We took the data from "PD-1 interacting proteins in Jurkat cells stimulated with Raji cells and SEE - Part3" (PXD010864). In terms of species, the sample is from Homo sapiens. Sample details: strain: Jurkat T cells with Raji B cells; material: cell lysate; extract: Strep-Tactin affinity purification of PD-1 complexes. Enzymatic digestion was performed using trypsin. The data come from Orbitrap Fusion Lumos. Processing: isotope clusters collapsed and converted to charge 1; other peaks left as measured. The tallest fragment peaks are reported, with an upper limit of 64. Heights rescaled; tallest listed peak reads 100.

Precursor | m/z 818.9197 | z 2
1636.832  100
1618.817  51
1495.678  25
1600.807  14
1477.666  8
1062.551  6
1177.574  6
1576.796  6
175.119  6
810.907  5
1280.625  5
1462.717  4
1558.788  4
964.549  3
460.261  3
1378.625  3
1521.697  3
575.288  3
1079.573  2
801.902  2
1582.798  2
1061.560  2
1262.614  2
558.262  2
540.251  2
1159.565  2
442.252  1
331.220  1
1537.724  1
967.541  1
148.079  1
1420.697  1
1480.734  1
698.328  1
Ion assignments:
mz,ion
175.119,y1 +R
331.220,y2 +R
460.261,y3 +E
575.288,y4 +D
1280.625,y10
698.328,y11^2 +D
1062.551,b9
1177.574,b10 +D
1462.717,b12 +ER
442.252,y3-H2O
558.262,y4-NH3
1262.614,y10-H2O
1378.625,y11-NH3
1159.565,b10-H2O
1636.832,prec
Suggested sequence: LKDVLLQVDDERR + a calcium ion in place of two protons (+37.947 Da) (site open) (90%)
Species: Homo sapiens